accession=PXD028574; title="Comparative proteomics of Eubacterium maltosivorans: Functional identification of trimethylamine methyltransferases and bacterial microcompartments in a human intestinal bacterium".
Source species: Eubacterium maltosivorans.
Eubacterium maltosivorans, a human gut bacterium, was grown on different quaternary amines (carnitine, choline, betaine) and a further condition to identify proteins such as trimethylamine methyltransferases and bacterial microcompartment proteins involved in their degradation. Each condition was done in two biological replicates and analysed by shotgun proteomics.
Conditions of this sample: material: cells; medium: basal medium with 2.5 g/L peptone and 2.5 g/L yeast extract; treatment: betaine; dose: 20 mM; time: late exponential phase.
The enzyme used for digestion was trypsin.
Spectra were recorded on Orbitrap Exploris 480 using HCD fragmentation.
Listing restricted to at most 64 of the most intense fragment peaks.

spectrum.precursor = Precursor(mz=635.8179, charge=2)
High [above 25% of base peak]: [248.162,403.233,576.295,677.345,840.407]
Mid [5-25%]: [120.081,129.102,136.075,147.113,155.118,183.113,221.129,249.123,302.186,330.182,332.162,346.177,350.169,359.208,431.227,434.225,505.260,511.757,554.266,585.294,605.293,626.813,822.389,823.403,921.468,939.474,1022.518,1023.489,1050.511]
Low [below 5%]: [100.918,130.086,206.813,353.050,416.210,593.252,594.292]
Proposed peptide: TFT[-18.0106]VYTAAGETK
Conf.: fair
Also possible: none in contention
Measured neutral mass: 1269.621 Da
Peak labels: 120.08 is Imm-F; 129.10 is y1-H2O; 130.09 is y1-NH3; 136.08 is Imm-Y; 147.11 is y1; 155.12 is internal-T[-18.0106]V-CO; 183.11 is internal-T[-18.0106]V; 221.13 is a2; 248.16 is y2; 249.12 is b2; 330.18 is internal-FT[-18.0106]V; 332.16 is b3; 346.18 is internal-T[-18.0106]VY; 403.23 is a4; 416.21 is y4-H2O; 431.23 is b4; 434.23 is y4; 505.26 is y5; 511.76 is y10^2; 576.30 is y6; 585.29 is y11^2; 594.29 is b5; 626.81 is precursor-H2O^2; 677.35 is y7; 822.39 is y8-H2O; 840.41 is y8; 921.47 is y9-H2O; 939.47 is y9; 1022.52 is y10; 1023.49 is b10